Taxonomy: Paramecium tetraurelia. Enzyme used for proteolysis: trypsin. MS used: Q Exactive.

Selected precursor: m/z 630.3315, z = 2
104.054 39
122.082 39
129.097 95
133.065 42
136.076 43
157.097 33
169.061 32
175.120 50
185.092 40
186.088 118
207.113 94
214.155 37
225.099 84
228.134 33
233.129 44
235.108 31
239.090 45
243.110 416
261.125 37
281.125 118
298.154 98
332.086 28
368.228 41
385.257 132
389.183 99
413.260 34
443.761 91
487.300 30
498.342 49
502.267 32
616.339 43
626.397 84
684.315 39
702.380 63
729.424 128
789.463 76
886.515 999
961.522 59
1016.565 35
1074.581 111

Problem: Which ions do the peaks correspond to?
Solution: y1 +R 175.120; y3 +PI 385.257; y4 +I 498.342; y5 +Q 626.397; y6 +Y 789.463; y7 +P 886.515; y7(2+) 443.761; y9 +GM 1074.581; b2 +AN 186.088; b3 +G 243.110; y3-NH3 368.228; b2-NH3 169.061; b3-H2O 225.099; internal-PY-CO 233.129; internal-PY 261.125; internal-PYQ 389.183; internal-PYQI 502.267; Imm-M 104.054; Imm-Y 136.076

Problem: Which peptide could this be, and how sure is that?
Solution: ANGMPYQIPIR
ID confidence: confident

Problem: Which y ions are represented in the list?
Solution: y1, y3, y4, y5, y6, y7 and y9.